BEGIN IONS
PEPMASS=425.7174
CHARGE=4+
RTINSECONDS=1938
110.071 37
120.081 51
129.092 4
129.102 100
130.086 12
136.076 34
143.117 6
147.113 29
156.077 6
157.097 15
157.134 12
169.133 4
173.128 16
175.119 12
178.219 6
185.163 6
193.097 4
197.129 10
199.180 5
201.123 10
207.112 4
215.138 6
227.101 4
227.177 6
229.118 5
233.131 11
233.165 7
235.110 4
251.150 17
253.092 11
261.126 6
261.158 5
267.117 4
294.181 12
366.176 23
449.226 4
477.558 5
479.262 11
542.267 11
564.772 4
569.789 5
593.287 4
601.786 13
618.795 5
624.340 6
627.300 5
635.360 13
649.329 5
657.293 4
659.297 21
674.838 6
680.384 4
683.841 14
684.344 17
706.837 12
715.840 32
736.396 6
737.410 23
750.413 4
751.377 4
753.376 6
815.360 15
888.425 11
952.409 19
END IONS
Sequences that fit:
- LGVLDHLHGTDTM[+15.9949]FK (confident)
PTMs: oxidation on M13
Calculated mass: 1698.8399 Da
Error: +0.3 ppm
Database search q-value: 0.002
Precursor neutral mass: 1698.840 Da
Peptide ends: one end was not made by the enzyme
Residues whose order the peaks leave open: L1-V3, G9-T10, T12-M13
Annotated peaks:
  147.113 y1
  294.181 y2
  542.267 y4
  657.293 y5
  815.360 y7
  952.409 y8
  601.786 y10(2+)
  659.297 y11(2+)
  715.840 y12(2+)
  477.558 y12(3+)
  635.360 b6
  129.102 y1-H2O
  130.086 y1-NH3
  593.287 y5-CH4SO
  888.425 y8-CH4SO
  569.789 y10-CH4SO(2+)
  627.300 y11-CH4SO(2+)
  683.841 y12-CH4SO(2+)
  706.837 y12-H2O(2+)
  143.117 a2
  366.176 internal-LDH
  479.262 internal-LDHL
  110.071 H immonium
  120.081 F immonium
  684.344 y12-CH4SO(2+) M+1

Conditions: Sample details: run type: standard; material: synthetic tryptic peptide pool. Spectra from Orbitrap Fusion ETD, fragmentation method HCD. The sample consists of synthetic peptides.